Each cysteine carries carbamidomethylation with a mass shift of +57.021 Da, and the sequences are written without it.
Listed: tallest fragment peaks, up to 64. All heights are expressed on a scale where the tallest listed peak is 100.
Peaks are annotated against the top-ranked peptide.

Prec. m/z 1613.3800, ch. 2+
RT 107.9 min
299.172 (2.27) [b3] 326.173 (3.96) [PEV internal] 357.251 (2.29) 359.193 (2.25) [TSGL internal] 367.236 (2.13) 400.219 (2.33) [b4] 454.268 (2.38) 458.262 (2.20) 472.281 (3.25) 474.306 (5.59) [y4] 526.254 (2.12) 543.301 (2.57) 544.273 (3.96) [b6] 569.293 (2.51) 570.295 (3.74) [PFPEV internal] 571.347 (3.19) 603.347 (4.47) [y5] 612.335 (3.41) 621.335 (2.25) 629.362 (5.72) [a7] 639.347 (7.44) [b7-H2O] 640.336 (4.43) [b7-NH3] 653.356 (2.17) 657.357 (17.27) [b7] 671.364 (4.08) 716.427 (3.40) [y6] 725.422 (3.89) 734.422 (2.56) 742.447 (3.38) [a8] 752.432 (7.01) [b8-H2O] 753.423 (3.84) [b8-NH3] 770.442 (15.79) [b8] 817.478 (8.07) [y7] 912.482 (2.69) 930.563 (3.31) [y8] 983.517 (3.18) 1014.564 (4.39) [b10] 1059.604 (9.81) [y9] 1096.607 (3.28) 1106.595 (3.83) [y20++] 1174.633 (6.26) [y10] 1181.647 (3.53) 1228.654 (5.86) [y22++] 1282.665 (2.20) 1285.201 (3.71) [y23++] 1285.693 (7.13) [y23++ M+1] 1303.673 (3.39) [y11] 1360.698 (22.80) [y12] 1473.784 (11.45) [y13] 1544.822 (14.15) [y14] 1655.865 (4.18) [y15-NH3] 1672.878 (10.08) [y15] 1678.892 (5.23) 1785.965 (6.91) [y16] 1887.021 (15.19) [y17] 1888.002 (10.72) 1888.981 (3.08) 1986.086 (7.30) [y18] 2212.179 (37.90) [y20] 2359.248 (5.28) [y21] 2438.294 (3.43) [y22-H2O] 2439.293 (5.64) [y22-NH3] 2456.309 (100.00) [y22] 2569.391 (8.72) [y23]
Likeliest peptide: AQVTSGLLPFPEVTLQALGEDEITLESVLR
Match confidence: 99%
Could also be: none
Elemental formula: C144H237N35O48 | Calculated monoisotopic mass: 3224.7180 Da | Backbone bonds with an ion: 22 of 29 | Protein match: Protein ELYS (AHCTF1, Q8WYP5) | Residues: 6-35 | Neutral mass: 3224.745 Da | Order taken from the database: A1-V3, S5-G6, P11-E12, S27-R30

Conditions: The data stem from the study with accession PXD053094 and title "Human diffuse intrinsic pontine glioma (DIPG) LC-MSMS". The biological source of the sample is Homo sapiens. Sample details: material: anti-Flag immunoprecipitate from whole-cell lysate; extract: Flag affinity pull-down, SDS-PAGE gel bands. The proteins underwent trypsin digestion. The measurements used Q Exactive HF as the mass spectrometer and HCD for fragmentation.